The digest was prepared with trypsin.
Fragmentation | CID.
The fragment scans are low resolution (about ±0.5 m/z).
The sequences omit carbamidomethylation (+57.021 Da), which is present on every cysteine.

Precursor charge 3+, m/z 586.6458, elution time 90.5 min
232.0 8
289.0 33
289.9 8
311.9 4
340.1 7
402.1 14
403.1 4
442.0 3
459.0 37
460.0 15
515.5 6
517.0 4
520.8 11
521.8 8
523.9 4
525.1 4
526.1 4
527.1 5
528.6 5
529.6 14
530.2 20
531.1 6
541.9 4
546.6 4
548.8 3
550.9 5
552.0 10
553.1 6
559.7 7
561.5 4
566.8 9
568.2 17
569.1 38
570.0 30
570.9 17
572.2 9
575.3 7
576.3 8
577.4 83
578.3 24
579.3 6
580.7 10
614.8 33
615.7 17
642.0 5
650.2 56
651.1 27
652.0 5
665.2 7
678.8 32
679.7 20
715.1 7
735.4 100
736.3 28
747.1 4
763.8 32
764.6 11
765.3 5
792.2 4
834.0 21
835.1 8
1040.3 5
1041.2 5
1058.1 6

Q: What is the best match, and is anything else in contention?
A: VDVQCILETLGAGLGGR (99%)

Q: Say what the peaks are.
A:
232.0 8 y2
289.0 33 y3
289.9 8 unknown
311.9 4 unknown
340.1 7 unknown
402.1 14 y4
403.1 4 y4 isotope
442.0 3 unknown
459.0 37 y5
460.0 15 y5 isotope
515.5 6 unknown
517.0 4 unknown
520.8 11 b9-H2O++
521.8 8 unknown
523.9 4 unknown
525.1 4 unknown
526.1 4 unknown
527.1 5 unknown
528.6 5 unknown
529.6 14 b9++
530.2 20 y6
531.1 6 y6 isotope
541.9 4 unknown
546.6 4 unknown
548.8 3 unknown
550.9 5 unknown
552.0 10 unknown
553.1 6 unknown
559.7 7 unknown
561.5 4 unknown
566.8 9 unknown
568.2 17 unknown
569.1 38 y7-H2O
570.0 30 unknown
570.9 17 unknown
572.2 9 unknown
575.3 7 unknown
576.3 8 unknown
577.4 83 b10-H2O++
578.3 24 unknown
579.3 6 unknown
580.7 10 parent-H2O+++
614.8 33 b11++
615.7 17 unknown
642.0 5 unknown
650.2 56 b12++
651.1 27 unknown
652.0 5 unknown
665.2 7 unknown
678.8 32 b13++
679.7 20 unknown
715.1 7 b6
735.4 100 b14++
736.3 28 unknown
747.1 4 unknown
763.8 32 b15++
764.6 11 unknown
765.3 5 unknown
792.2 4 unknown
834.0 21 unknown
835.1 8 unknown
1040.3 5 unknown
1041.2 5 unknown
1058.1 6 unknown

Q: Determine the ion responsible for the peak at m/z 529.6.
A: Ion b9++ is the peak at m/z 529.6: the first 9 residues (VDVQCILET), charge 2+.

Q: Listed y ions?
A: y2, y3, y4, y5 and y6.

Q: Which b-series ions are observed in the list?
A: b6, b9, b11, b12, b13, b14 and b15.